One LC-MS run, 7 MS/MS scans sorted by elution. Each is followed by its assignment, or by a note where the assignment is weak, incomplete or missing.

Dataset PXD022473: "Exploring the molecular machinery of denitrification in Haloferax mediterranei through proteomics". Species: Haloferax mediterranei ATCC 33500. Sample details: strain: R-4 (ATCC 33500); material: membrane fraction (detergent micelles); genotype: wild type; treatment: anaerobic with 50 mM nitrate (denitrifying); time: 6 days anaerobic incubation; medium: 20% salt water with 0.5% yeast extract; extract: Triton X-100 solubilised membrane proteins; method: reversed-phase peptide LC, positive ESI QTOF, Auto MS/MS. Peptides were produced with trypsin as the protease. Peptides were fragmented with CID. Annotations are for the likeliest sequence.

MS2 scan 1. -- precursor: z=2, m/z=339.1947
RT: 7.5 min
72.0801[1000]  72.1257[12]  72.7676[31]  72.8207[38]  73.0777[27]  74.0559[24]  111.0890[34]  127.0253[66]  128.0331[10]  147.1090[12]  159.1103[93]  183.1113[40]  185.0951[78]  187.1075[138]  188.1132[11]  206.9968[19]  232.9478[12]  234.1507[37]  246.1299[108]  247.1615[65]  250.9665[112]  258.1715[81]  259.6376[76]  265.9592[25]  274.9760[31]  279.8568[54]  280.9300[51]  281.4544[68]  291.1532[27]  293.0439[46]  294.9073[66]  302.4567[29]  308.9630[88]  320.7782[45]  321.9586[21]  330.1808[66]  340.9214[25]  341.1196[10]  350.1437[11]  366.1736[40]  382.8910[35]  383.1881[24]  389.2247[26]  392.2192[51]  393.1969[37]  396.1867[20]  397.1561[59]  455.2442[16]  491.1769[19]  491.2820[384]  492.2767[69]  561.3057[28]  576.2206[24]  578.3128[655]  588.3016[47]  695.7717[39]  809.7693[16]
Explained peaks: no assignments
First choice: no peptide assigned

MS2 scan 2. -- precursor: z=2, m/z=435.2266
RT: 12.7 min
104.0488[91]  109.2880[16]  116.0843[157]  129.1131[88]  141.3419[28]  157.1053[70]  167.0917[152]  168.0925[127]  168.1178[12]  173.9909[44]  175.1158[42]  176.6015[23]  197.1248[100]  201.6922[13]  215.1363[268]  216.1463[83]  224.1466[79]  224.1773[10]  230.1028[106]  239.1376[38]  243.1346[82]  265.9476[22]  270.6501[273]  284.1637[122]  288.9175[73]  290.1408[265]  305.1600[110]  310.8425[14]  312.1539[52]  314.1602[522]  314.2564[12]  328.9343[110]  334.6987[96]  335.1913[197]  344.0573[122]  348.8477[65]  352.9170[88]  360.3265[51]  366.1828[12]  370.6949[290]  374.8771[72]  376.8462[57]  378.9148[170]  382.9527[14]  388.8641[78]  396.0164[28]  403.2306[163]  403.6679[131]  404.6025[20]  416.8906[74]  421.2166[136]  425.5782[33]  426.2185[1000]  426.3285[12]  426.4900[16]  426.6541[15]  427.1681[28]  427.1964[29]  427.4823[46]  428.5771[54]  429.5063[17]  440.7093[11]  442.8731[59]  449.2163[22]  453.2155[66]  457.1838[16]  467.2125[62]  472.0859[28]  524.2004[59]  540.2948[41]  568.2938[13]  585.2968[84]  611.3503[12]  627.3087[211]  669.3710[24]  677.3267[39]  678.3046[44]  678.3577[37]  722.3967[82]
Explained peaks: {"175.1158": "y1", "290.1408": "y2", "403.2306": "y3", "540.2948": "y4", "270.6501": "y4++", "627.3087": "y5", "314.1602": "y5++", "243.1346": "b2", "305.1600": "y5-H2O++", "722.3967": "y6-H2O", "312.1539": "b3-H2O", "449.2163": "b4-H2O", "677.3267": "b6-H2O", "215.1363": "a2", "426.2185": "parent-H2O++", "129.1131": "Imm-R"}
First choice: ELSHIDR
Confidence in the match: 55%
Not ruled out: none of these 45%

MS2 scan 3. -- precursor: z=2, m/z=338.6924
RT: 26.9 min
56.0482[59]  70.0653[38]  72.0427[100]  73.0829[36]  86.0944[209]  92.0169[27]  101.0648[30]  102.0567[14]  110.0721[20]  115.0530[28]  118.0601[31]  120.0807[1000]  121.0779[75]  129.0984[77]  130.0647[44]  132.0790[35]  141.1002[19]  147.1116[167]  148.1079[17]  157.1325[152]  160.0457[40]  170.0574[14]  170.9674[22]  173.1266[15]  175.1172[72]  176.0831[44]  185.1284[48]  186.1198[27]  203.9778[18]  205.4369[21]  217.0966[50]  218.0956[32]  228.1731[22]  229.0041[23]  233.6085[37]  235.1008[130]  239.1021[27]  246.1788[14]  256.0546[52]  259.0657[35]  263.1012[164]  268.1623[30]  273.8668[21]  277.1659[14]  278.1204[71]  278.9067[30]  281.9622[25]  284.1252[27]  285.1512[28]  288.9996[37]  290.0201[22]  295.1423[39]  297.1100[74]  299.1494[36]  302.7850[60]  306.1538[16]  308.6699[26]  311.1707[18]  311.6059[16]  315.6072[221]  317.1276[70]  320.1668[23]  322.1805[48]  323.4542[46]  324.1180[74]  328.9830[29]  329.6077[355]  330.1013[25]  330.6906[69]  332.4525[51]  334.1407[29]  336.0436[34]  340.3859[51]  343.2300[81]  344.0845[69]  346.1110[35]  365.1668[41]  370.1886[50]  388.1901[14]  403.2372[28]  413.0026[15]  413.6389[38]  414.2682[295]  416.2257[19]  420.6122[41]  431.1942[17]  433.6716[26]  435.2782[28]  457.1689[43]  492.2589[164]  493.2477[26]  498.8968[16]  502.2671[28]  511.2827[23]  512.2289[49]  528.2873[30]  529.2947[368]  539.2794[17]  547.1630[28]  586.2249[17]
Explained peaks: no assignments
First choice: none found

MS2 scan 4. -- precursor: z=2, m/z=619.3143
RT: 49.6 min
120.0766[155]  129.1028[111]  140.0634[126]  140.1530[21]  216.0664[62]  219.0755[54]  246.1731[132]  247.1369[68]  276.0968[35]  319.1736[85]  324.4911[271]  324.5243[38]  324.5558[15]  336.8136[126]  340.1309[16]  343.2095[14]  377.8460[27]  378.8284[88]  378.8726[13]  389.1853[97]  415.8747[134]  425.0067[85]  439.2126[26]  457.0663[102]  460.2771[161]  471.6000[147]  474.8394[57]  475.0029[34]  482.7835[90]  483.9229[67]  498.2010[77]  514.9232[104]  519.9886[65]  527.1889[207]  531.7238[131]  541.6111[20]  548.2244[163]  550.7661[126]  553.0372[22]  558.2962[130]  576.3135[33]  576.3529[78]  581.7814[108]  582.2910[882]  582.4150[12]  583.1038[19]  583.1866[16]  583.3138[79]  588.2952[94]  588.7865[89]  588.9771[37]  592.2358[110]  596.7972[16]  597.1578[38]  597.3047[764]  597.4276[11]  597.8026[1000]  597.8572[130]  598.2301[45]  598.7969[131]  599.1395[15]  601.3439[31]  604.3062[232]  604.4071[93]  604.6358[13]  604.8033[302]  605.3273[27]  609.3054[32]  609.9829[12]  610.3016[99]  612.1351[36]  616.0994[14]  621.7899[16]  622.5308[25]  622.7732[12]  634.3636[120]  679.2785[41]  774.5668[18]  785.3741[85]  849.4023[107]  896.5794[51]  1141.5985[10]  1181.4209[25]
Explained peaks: no assignments
First choice: unidentified

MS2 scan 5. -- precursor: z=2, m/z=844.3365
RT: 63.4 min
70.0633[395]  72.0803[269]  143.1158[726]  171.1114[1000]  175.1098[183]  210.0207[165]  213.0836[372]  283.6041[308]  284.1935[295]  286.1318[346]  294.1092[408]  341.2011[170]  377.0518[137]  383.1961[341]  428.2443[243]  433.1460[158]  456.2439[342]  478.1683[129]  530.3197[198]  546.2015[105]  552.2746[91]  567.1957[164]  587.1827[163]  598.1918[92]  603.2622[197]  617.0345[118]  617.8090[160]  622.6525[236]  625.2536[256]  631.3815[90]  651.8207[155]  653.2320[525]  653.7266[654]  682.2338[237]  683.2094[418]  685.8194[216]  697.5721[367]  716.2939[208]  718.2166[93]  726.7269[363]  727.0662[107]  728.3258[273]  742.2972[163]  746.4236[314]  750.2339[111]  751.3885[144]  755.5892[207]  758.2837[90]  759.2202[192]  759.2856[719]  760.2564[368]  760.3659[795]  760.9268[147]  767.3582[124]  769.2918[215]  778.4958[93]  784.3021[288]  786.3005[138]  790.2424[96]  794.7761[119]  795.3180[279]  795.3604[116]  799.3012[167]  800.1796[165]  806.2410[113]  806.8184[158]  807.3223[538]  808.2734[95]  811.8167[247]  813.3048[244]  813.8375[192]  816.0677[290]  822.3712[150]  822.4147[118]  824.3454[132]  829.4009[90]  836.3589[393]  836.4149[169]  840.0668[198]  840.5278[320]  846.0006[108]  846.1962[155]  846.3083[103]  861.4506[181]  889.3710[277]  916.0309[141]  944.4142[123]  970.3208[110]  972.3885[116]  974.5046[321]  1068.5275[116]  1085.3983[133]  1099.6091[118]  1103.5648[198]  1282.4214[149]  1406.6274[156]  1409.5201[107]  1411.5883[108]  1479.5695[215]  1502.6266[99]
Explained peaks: no assignments
First choice: no peptide assigned

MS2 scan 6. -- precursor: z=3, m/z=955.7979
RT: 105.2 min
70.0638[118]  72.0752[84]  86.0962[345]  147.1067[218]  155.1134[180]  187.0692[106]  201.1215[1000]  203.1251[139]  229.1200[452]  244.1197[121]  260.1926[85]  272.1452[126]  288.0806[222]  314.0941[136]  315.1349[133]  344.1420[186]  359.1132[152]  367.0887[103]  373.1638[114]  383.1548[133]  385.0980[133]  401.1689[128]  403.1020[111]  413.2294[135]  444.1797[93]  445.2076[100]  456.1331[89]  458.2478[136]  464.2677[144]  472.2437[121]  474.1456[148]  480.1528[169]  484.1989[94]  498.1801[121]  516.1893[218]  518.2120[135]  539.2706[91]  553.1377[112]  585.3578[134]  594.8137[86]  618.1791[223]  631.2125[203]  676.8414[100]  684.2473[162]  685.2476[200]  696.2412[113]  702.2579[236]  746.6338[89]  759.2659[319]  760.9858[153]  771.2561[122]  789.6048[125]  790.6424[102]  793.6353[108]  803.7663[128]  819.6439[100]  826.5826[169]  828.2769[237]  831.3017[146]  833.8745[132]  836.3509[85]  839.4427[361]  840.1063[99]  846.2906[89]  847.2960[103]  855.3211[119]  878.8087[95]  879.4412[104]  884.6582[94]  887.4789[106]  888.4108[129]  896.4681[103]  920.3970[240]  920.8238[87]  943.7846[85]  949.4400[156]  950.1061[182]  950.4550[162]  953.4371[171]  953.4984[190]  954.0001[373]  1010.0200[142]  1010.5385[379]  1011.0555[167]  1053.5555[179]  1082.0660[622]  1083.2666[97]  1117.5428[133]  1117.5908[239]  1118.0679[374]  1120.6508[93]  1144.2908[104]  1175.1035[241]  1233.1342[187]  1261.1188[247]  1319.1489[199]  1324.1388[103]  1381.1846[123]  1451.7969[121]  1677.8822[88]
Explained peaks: no assignments
First choice: no peptide assigned

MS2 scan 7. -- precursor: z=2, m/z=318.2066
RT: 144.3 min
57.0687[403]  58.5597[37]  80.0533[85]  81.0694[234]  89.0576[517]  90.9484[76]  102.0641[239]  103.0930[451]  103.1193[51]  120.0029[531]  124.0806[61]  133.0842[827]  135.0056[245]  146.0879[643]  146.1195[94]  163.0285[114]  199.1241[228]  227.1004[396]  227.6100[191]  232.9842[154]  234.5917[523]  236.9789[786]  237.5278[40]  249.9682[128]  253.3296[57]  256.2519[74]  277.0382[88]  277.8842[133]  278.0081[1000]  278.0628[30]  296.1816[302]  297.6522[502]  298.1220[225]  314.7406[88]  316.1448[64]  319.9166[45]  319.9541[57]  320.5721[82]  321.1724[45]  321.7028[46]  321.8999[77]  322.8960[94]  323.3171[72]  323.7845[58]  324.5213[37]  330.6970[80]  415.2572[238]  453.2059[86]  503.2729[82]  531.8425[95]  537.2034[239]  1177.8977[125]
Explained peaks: no assignments
First choice: none found